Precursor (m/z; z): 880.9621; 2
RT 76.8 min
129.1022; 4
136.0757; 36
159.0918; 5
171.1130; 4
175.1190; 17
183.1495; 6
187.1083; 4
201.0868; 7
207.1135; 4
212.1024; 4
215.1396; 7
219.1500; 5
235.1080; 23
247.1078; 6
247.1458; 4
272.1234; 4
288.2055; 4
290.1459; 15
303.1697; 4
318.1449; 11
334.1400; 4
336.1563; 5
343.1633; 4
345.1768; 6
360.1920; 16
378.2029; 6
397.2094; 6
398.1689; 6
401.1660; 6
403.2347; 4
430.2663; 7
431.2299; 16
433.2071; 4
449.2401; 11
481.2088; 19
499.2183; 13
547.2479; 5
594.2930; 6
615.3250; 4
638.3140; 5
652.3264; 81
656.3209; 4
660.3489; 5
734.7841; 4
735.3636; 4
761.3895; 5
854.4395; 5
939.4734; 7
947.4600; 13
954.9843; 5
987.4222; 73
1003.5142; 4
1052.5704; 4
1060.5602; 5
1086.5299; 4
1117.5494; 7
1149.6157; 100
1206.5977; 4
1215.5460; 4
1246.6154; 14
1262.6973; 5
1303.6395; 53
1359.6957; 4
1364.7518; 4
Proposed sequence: YAYTLPIADSTAYAIK (confidence 0.90)
Modified residues: none; Elemental formula: C83H125N17O25; Calculated monoisotopic mass: 1759.9033 Da; Precursor error: +3.6 ppm; Bond coverage: 6 of 15; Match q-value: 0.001; Organism: Paracoccus denitrificans; Precursor neutral mass: 1759.910 Da; Order taken from the database: Y1-A2, A8-K16
Marked peaks:
  129.1022 y1-H2O+
  136.0757 imm. Y
  207.1135 a2+
  235.1080 b2+
  318.1449 int AYT-H2O
  336.1563 int AYT
  360.1920 int YTL-H2O
  378.2029 int YTL
  397.2094 int PIAD
  398.1689 b3+
  449.2401 int AYTL
  481.2088 b4-H2O+
  499.2183 b4+
  594.2930 b5-H2O+
  939.4734 y9+
  1052.5704 y10+
  1149.6157 y11+
  1262.6973 y12+

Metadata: Sample source (organism): Paracoccus denitrificans SD1. Conditions of this sample: material: cells. Digest: trypsin. Instrument used: Orbitrap Exploris 480. Fragmentation used: HCD.